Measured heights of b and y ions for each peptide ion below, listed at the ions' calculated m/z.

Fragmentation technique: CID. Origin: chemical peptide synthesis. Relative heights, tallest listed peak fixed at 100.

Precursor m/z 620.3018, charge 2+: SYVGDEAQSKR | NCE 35
175.119,1% y(1)
251.103,27% b(2)
295.174,1% y(5)^2+
303.214,3% y(2)
350.171,12% b(3)
359.696,6% y(6)^2+
390.246,13% y(3)
407.193,2% b(4)
417.209,5% y(7)^2+
445.720,33% y(8)^2+
495.254,100% y(9)^2+
518.305,13% y(4)
522.219,10% b(5)
533.246,1% b(10)^2+
576.786,13% y(10)^2+
589.342,28% y(5)
651.262,3% b(6)
718.384,46% y(6)
722.299,3% b(7)
833.411,20% y(7)
850.358,3% b(8)
890.433,98% y(8)
937.390,2% b(9)
989.501,27% y(9)
1065.485,3% b(10)
1152.564,1% y(10)

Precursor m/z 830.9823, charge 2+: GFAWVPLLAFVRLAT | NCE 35
276.134,2% b(3)
304.187,1% y(3)
389.235,1% y(7)^2+
460.288,8% y(4)
462.214,8% b(4)
502.319,1% y(9)^2+
559.356,5% y(5)
561.282,42% b(5)
600.379,4% y(11)^2+
658.335,5% b(6)
679.393,6% b(12)^2+
693.419,4% y(12)^2+
706.425,15% y(6)
735.935,18% b(13)^2+
771.419,82% b(7)
771.453,82% b(14)^2+
777.462,12% y(7)
802.472,7% y(14)^2+
884.503,9% b(8)
890.546,4% y(8)
955.540,12% b(9)
1003.630,1% y(9)
1100.683,100% y(10)
1102.608,9% b(10)
1199.751,11% y(11)
1201.677,6% b(11)
1357.778,5% b(12)
1385.830,1% y(12)
1456.867,1% y(13)
1470.862,2% b(13)
1541.899,1% b(14)

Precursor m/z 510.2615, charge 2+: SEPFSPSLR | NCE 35
175.119,1% y(1)
217.082,4% b(2)
288.203,1% y(2)
314.135,1% b(3)
375.235,1% y(3)
402.224,100% y(7)^2+
461.203,1% b(4)
466.745,1% y(8)^2+
472.288,2% y(4)
548.235,1% b(5)
559.320,2% y(5)
645.288,1% b(6)
706.388,1% y(6)
732.320,1% b(7)
803.441,11% y(7)
845.404,1% b(8)
932.484,1% y(8)

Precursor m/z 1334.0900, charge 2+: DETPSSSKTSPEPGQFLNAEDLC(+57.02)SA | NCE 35
443.177,1% b(4)
450.202,2% y(4)
530.209,1% b(5)
565.229,2% y(5)
617.241,1% b(6)
672.302,1% b(13)^2+
694.271,3% y(6)
704.273,3% b(7)
764.842,1% b(15)^2+
765.308,4% y(7)
832.368,2% b(8)
838.376,1% b(16)^2+
879.351,11% y(8)
933.416,12% b(9)
951.939,1% b(18)^2+
982.457,1% y(18)^2+
987.458,3% b(19)^2+
992.435,7% y(9)
1020.448,27% b(10)
1025.973,2% y(19)^2+
1069.489,6% y(20)^2+
1109.493,2% b(21)^2+
1113.005,1% y(21)^2+
1117.501,3% b(11)
1139.504,12% y(10)
1166.035,15% b(22)^2+
1212.055,15% y(23)^2+
1246.543,100% b(12)
1267.562,4% y(11)
1276.577,3% y(24)^2+
1343.596,1% b(13)
1400.618,3% b(14)
1421.637,83% y(13)
1528.676,13% b(15)
1550.679,1% y(14)
1647.732,34% y(15)
1675.745,7% b(16)
1734.764,10% y(16)
1788.829,17% b(17)
1835.812,5% y(17)
1902.872,7% b(18)
1963.907,3% y(18)
1973.909,5% b(19)

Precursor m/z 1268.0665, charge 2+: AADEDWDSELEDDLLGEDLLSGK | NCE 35
404.250,5% y(4)
502.178,4% b(5)
517.334,8% y(5)
580.314,2% y(11)^2+
632.361,23% y(6)
688.257,10% b(6)
702.349,6% y(13)^2+
758.891,1% y(14)^2+
761.404,11% y(7)
803.284,23% b(7)
818.425,100% y(8)
823.412,3% y(15)^2+
866.928,5% y(16)^2+
890.316,13% b(8)
924.441,6% y(17)^2+
931.509,52% y(9)
1017.481,15% y(18)^2+
1019.359,32% b(9)
1044.594,30% y(10)
1074.995,3% y(19)^2+
1139.516,13% y(20)^2+
1159.620,39% y(11)
1232.548,8% y(22)^2+
1274.647,10% y(12)
1376.512,11% b(12)
1403.690,72% y(13)
1491.539,11% b(13)
1516.774,64% y(14)
1604.623,23% b(14)
1645.817,23% y(15)
1717.708,48% b(15)
1732.849,39% y(16)
1774.729,8% b(16)
1847.876,28% y(17)
1903.772,12% b(17)

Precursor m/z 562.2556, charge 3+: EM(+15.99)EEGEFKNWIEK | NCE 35
195.123,9% y(3)^2+
276.155,4% y(2)
277.085,2% b(2)
288.163,1% y(4)^2+
345.184,1% y(5)^2+
389.239,7% y(3)
406.128,1% b(3)
409.232,5% y(6)^2+
482.766,21% y(7)^2+
535.170,55% b(4)
547.287,9% y(8)^2+
575.798,89% y(9)^2+
592.192,1% b(5)
640.320,39% y(10)^2+
648.764,5% b(10)^2+
689.362,7% y(5)
704.841,100% y(11)^2+
705.306,100% b(11)^2+
721.234,4% b(6)
769.827,1% b(12)^2+
778.359,2% y(12)^2+
817.457,1% y(6)
964.525,1% y(7)
996.398,1% b(8)
1093.568,2% y(8)
1150.589,1% y(9)
1279.632,1% y(10)
1296.520,1% b(10)

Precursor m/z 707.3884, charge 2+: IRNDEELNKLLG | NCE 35
270.192,1% b(2)
302.207,1% y(3)
329.218,1% y(6)^2+
379.177,1% b(6)^2+
384.235,1% b(3)
393.740,1% y(7)^2+
430.302,2% y(4)
435.719,1% b(7)^2+
458.261,1% y(8)^2+
492.741,1% b(8)^2+
499.262,11% b(4)
544.345,2% y(5)
556.788,18% b(9)^2+
613.330,100% b(10)^2+
628.305,9% b(5)
650.846,1% y(11)^2+
657.429,3% y(6)
669.872,94% b(11)^2+
757.348,14% b(6)
786.472,3% y(7)
870.432,25% b(7)
915.515,5% y(8)
984.474,26% b(8)
1030.542,1% y(9)
1112.569,21% b(9)
1144.584,1% y(10)
1225.654,1% b(10)

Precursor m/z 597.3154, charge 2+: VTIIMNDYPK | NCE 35
201.123,20% b(2)
244.166,43% y(2)
314.207,15% b(3)
384.173,3% y(6)^2+
407.229,39% y(3)
427.292,30% b(4)
497.257,78% y(8)^2+
522.256,18% y(4)
547.781,31% y(9)^2+
558.332,33% b(5)
636.299,59% y(5)
767.339,98% y(6)
787.402,33% b(7)
880.423,100% y(7)
950.465,20% b(8)
993.507,75% y(8)
1047.518,19% b(9)
1094.555,7% y(9)

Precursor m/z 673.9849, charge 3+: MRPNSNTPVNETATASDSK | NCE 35
234.145,13% y(2)
250.126,2% b(4)^2+
254.124,2% y(5)^2+
288.149,8% b(2)
340.167,4% y(7)^2+
349.172,6% y(3)
350.663,4% b(6)^2+
385.202,2% b(3)
401.187,20% b(7)^2+
436.204,23% y(4)
449.714,13% b(8)^2+
455.212,4% y(9)^2+
499.245,26% b(4)
499.248,26% b(9)^2+
507.241,23% y(5)
512.233,14% y(10)^2+
556.269,15% b(10)^2+
586.277,12% b(5)
608.289,44% y(6)
610.294,100% y(12)^2+
620.791,78% b(11)^2+
679.326,11% y(7)
700.320,15% b(6)
706.833,27% b(13)^2+
757.357,9% b(14)^2+
761.355,4% y(15)^2+
780.373,40% y(8)
792.875,11% b(15)^2+
801.367,57% b(7)
818.376,8% y(16)^2+
836.391,7% b(16)^2+
866.903,26% y(17)^2+
893.905,16% b(17)^2+
898.420,6% b(8)
909.416,13% y(9)
937.421,4% b(18)^2+
997.488,17% b(9)
1023.459,29% y(10)
1111.531,3% b(10)
1122.527,2% y(11)
1219.580,22% y(12)
1240.574,1% b(11)

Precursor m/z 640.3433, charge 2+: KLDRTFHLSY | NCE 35
182.081,1% y(1)
242.186,1% b(2)
269.113,4% y(2)
357.213,4% b(3)
381.219,1% b(6)^2+
382.197,2% y(3)
384.190,1% y(6)^2+
449.748,25% b(7)^2+
462.240,1% y(7)^2+
506.290,100% b(8)^2+
513.314,3% b(4)
519.256,7% y(4)
549.806,47% b(9)^2+
576.296,7% y(9)^2+
614.362,3% b(5)
666.325,1% y(5)
761.430,11% b(6)
767.372,1% y(6)
898.489,20% b(7)
923.473,7% y(7)
1011.573,4% b(8)
1038.500,4% y(8)
1098.605,1% b(9)
1151.584,4% y(9)